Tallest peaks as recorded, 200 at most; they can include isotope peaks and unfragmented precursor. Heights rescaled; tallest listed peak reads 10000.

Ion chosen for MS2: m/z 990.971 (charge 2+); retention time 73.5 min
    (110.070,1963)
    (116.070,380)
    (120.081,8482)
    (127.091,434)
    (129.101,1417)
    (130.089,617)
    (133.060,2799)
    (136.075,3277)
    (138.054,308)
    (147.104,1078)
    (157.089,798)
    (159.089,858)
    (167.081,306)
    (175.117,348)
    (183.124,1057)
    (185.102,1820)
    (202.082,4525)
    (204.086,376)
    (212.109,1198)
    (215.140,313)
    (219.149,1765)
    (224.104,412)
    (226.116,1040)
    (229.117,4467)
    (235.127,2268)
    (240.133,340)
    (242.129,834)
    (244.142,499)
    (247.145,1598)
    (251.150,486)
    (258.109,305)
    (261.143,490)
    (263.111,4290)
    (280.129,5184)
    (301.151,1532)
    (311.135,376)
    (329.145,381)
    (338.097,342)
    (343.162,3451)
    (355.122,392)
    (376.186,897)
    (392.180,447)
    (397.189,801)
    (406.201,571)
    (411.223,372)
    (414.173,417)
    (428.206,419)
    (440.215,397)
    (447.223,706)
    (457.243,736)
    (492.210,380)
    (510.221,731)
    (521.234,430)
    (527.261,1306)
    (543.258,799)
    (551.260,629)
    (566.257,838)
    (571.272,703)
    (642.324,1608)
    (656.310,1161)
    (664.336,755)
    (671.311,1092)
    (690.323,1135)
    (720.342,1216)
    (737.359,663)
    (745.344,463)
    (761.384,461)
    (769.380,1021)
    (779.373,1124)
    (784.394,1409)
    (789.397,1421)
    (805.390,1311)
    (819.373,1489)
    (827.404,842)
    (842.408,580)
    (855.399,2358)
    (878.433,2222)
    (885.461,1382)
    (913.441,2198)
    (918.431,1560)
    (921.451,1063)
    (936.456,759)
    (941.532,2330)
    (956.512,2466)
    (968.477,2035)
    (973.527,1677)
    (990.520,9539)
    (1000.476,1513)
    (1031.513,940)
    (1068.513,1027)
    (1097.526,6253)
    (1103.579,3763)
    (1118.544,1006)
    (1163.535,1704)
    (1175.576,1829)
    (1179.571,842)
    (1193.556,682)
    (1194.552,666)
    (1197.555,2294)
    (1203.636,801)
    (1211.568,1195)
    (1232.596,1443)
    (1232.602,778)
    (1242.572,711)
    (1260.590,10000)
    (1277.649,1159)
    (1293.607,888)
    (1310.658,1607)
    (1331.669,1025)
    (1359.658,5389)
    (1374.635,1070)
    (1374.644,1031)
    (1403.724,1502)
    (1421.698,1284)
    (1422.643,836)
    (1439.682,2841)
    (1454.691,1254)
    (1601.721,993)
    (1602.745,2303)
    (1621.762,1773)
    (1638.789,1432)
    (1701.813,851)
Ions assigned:
* 110.07 = imm. H
* 120.08 = imm. F
* 133.06 = y1
* 136.08 = imm. Y
* 229.12 = b2
* 280.13 = y2
* 329.15 = int. PSGS
* 343.16 = b3
* 392.18 = int. EYV
* 406.20 = int. LEY
* 440.22 = b4
* 510.22 = b5-NH3
* 527.26 = int. LEFH
* 543.26 = int. HLEY
* 566.26 = b6-H2O
* 571.27 = int. PSGSLE
* 671.31 = b7
* 690.32 = y11-H2O++
* 720.34 = b13++
* 784.39 = b8
* 842.41 = b15-H2O++
* 913.44 = b9
* 921.45 = y7
* 1068.51 = y8
* 1179.57 = y9-H2O
* 1197.56 = b11
* 1293.61 = b12-NH3
* 1310.66 = b12
* 1421.70 = b13-H2O
* 1422.64 = b13-NH3
* 1439.68 = b13
* 1454.69 = y12
* 1602.75 = b14
* 1621.76 = y14-NH3
* 1638.79 = y14
* 1701.81 = b15
Rank 1: LDNPSGSLEFHLEYVFN [very high, 99%]
PTMs: none
Formula: C91H129N21O29
Calculated monoisotopic mass: 1979.9265 Da
Bond coverage: 14 of 16
Observed mass: 1979.927 Da
Cleavage: one end was not made by the enzyme
Order taken from the database: L1-D2, G6-S7

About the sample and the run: Peptides were produced with trypsin as the protease.